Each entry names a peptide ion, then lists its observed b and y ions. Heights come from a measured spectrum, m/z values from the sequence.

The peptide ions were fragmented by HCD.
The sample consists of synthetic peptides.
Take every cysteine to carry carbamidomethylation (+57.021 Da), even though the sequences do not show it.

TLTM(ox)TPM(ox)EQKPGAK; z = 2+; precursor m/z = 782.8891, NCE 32
147.113 9 y1
215.139 25 b2
316.187 12 b3
372.224 85 y4
463.222 10 b4
500.319 19 y5
501.258 31 y9^2
551.782 9 y10^2
564.270 10 b5
625.299 10 y11^2
628.378 12 y6
675.823 45 y12^2
732.365 10 y13^2
757.420 5 y7
1001.508 100 y9
1102.556 36 y10

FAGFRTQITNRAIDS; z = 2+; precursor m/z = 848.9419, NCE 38
106.050 1 y1
219.113 39 b2
221.077 11 y2
276.134 35 b3
334.161 1 y3
404.709 3 b7^2
423.203 3 b4
511.775 3 b9^2
561.299 6 y5
579.304 15 b5
637.844 4 y11^2
646.847 34 b11^2
675.342 5 y6
680.352 7 b6
682.365 9 b12^2
711.378 2 y12^2
738.907 11 b13^2
739.889 3 y13^2
775.408 6 y14^2
776.390 18 y7
796.421 100 b14^2
808.410 19 b7
889.474 14 y8
921.494 22 b8
1017.532 12 y9
1022.542 12 b9
1118.580 24 y10
1136.585 11 b10

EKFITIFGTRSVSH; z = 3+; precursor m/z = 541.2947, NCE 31
156.077 87 y1
243.109 20 y2
258.145 9 b2
342.177 2 y3
372.193 6 y7^2
405.213 24 b3
429.209 2 y4
445.728 34 y8^2
502.270 34 y9^2
518.297 4 b4
552.793 100 y10^2
585.310 3 y5
597.338 1 b10^2
609.336 56 y11^2
619.345 2 b5
640.854 1 b11^2
682.870 70 y12^2
686.358 5 y6
690.388 2 b12^2
732.429 2 b6
733.904 3 b13^2
743.379 28 y7
890.448 44 y8
1003.532 9 y9
1104.580 17 y10

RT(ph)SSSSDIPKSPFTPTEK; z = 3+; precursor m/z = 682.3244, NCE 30
147.113 20 y1
276.155 10 y2
338.122 9 b2
377.203 4 y3
401.142 5 b7^2
410.216 9 y7^2
453.732 6 y8^2
474.256 38 y4
512.186 4 b4
517.779 7 y9^2
566.306 68 y10^2
570.258 5 b10^2
575.304 12 y5
599.219 3 b5
613.774 14 b11^2
622.848 24 y11^2
722.372 7 y6
735.835 4 b13^2
786.359 5 b14^2
801.277 100 b7
819.425 62 y7
854.425 7 y16^2
885.409 3 b16^2
906.457 60 y8
914.362 83 b8
949.930 4 b17^2
1034.552 16 y9
1131.604 29 y10
1139.509 3 b10